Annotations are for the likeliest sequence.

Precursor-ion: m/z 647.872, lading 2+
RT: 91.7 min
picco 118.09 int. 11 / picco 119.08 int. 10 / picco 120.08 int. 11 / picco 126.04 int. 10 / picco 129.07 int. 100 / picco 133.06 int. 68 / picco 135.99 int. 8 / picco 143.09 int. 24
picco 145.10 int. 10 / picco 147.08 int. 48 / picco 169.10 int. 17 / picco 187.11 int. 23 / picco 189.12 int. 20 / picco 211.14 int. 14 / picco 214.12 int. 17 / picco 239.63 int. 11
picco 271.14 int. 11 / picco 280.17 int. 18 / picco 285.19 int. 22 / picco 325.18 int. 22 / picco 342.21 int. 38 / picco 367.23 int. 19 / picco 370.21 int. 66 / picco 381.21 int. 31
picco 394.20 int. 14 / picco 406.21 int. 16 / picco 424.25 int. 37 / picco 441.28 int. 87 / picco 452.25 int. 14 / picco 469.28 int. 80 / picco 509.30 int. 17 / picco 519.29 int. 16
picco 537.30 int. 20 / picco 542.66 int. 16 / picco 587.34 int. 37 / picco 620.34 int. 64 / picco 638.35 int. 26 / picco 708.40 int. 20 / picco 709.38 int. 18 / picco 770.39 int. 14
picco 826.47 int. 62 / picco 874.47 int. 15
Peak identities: y1 at 118.09 | y2 at 189.12 | y6 at 587.34 | y9 at 826.47 | b3 at 214.12 | b5 at 370.21 | b6 at 469.28 | b9 at 708.40 | b11-H2O at 874.47 | a5 at 342.21 | a6 at 441.28 | int. GGVG at 271.14 | int. GVPA at 325.18 | int. PAAPSI at 537.30
Suggested sequence: VGGVGVPAAPSITAV (prob. 90%)
Formula: C58H99N15O18
Theoretical neutral mass: 1293.7293 Da
Bonds covered: 6 of 14
Cleavage: one end was not made by the enzyme
Residues whose order the peaks leave open: V1-G3, V4-G5, P7-A9, P10-T13

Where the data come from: The biological source of the sample is Arabidopsis thaliana. Conditions of this sample: material: leaf; extract: anti-GFP immunoprecipitate, on-bead tryptic digest. Proteolysis: trypsin. Source instrument: LTQ Orbitrap.